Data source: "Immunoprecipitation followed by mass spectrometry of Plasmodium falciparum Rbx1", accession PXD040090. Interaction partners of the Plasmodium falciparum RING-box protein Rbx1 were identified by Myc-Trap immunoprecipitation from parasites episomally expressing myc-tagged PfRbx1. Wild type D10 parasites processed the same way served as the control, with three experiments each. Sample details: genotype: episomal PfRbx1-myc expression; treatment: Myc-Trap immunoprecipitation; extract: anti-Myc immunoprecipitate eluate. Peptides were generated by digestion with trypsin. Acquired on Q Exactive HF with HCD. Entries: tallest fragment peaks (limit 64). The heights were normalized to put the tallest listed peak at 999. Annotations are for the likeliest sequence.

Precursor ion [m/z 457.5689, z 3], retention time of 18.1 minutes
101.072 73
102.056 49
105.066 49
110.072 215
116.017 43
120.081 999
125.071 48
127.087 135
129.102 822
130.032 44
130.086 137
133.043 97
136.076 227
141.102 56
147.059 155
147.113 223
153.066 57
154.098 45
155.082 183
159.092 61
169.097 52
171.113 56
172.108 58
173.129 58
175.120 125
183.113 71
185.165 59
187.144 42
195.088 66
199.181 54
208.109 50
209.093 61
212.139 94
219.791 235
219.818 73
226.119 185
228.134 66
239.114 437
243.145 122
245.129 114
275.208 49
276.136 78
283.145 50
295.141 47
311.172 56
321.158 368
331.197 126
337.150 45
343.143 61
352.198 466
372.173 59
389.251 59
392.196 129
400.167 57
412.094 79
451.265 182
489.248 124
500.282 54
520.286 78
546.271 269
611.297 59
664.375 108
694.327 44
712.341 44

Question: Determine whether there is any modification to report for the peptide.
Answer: Yes. What should be reported: carbamidomethylation on C5 and propionamide on C11.

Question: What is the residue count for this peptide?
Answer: It has 12 residues.

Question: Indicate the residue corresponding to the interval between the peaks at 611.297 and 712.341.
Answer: The two peaks differ by 101.044; this matches threonine (T), residue mass 101.048.

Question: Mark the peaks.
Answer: y(1)-H2O 129.102, b(3) 352.198, b(2) 239.114, y(2) 321.158, y(5) 546.271, y(1) 147.113, imm H 110.072, internal GPA 226.119, b(4) 451.265, y(1)-NH3 130.086, y(3) 392.196, y(4) 489.248, y(4)(2+) 245.129, imm C(cam) 133.043, internal PAC(+71.04) 343.143, b(5) 611.297, internal GPAC(+71.04) 400.167, b(6) 712.341, b(6)-H2O 694.327

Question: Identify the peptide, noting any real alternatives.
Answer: THIVC(+57.02)TLGPAC(+71.04)K (90%)

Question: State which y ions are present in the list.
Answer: y1, y2, y3, y4 and y5.